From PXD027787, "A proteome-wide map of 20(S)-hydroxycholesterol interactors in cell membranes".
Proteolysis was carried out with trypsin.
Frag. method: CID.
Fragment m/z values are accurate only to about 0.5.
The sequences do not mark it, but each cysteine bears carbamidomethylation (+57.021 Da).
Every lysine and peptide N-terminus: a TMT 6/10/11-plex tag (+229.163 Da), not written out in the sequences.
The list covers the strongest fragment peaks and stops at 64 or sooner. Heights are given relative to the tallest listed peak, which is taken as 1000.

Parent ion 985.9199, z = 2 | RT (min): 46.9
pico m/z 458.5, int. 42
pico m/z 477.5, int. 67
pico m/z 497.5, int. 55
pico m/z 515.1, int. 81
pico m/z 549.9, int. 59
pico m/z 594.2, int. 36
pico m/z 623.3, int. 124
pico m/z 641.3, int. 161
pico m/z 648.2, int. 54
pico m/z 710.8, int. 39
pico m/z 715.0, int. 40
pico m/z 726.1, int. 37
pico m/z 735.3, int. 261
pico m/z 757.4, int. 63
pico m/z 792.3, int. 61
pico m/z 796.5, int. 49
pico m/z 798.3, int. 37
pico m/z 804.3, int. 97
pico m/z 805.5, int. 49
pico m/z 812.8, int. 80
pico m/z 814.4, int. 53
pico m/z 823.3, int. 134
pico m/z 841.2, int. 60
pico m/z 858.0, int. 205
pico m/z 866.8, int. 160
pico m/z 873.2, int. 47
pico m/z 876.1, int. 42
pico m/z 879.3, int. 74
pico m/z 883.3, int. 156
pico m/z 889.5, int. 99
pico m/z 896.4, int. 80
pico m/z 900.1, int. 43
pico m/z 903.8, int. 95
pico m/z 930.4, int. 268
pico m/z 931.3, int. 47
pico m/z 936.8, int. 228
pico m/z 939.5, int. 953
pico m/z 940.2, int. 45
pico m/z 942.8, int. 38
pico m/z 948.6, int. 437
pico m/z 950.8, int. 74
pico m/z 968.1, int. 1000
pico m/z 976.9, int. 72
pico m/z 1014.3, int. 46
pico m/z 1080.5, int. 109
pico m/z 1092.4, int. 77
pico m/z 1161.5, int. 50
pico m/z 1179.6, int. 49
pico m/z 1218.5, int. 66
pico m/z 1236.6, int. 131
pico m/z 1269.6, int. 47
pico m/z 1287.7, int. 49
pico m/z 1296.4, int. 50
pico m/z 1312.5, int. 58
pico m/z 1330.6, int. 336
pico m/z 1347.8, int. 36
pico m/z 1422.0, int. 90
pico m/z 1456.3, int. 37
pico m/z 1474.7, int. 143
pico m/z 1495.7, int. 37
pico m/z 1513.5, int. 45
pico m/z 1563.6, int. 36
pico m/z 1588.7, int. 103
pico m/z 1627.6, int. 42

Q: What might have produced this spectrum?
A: GGGGGGYGSGGSSYGSGGGSYG (99%)

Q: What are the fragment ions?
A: 641.3 is y8, 804.3 is y9, 1092.4 is y13, 1179.6 is y14, 1236.6 is y15, 515.1 is b5, 735.3 is b7, 792.3 is b8, 879.3 is b9, 1080.5 is b12, 1330.6 is b14, 1474.7 is b16, 1588.7 is b18, 623.3 is y8-H2O, 1161.5 is y14-H2O, 1218.5 is y15-H2O, 1495.7 is y18-H2O, 805.5 is y9+i

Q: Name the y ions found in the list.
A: y8, y9, y13, y14 and y15.

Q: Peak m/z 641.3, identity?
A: The ion observed at m/z 641.3 is y8. It represents the last 8 residues (GSGGGSYG), charge 1+.

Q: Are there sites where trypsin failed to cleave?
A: None present.

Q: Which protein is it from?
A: Keratin, type II cytoskeletal 1 (KRT1, P04264, Homo sapiens), residues 519 to 540.